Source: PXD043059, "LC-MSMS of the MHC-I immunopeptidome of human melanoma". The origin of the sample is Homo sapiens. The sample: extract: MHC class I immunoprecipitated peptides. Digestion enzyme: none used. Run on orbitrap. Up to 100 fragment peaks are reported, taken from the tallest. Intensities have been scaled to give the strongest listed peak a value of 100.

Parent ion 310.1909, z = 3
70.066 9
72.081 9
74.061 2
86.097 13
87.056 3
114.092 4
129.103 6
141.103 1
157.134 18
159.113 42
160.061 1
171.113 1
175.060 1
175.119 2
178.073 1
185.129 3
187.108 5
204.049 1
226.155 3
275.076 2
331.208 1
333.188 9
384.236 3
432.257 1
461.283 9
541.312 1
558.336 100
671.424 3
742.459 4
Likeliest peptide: SVAIPKASR (near certain, 99%)
Monoisotopic mass: 927.5502 Da; Precursor mass error: +0.8 ppm; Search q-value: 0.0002; Protein: tRNA selenocysteine 1-associated protein 1 (TRNAU1AP, Q9NX07); Protein positions: 171-179; Observed mass: 927.551 Da; Order taken from the database: S1-V2, A7-S8
Annotated peaks: 70.066 [immonium P], 72.081 [immonium V], 86.097 [immonium L/I], 157.134 [internal-AI-CO], 159.113 [a2], 171.113 [internal-VA], 175.119 [y1], 185.129 [internal-AI], 187.108 [b2], 226.155 [internal-PK], 333.188 [y3], 461.283 [y4], 541.312 [y5-NH3], 558.336 [y5], 671.424 [y6], 742.459 [y7]